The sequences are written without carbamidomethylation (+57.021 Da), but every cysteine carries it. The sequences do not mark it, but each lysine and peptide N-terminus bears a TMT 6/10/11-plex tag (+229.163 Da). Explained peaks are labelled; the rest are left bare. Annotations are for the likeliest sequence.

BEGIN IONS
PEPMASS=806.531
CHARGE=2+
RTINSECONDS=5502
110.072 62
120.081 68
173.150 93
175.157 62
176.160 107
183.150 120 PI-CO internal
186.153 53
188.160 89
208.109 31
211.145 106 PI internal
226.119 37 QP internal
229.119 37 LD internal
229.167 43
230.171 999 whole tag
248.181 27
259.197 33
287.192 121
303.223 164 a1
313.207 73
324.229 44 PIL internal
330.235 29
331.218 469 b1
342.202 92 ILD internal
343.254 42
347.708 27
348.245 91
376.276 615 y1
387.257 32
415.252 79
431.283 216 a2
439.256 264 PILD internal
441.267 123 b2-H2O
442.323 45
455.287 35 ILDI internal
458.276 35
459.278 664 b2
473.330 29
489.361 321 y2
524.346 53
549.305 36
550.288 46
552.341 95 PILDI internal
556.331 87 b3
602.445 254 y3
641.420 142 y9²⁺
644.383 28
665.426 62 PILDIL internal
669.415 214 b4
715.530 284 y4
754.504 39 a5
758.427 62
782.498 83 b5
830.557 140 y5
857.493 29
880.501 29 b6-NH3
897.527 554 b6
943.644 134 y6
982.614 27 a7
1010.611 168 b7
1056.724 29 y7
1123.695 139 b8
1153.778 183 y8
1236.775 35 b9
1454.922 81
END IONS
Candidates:
#1 TQPILDILLK, probability 0.99
Mods: only the fixed ones
Molecular formula: C70[13C]8H136N14[15N]2O19
Monoisotopic mass: 1611.0377 Da
Share of listed intensity explained: 81%
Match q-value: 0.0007
Protein's organism: Mus musculus
Observed mass: 1611.047 Da

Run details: The sample comes from Mus musculus. Sample details: material: skeletal muscle. Peptides were generated by digestion with trypsin. Recorded on Q Exactive HF.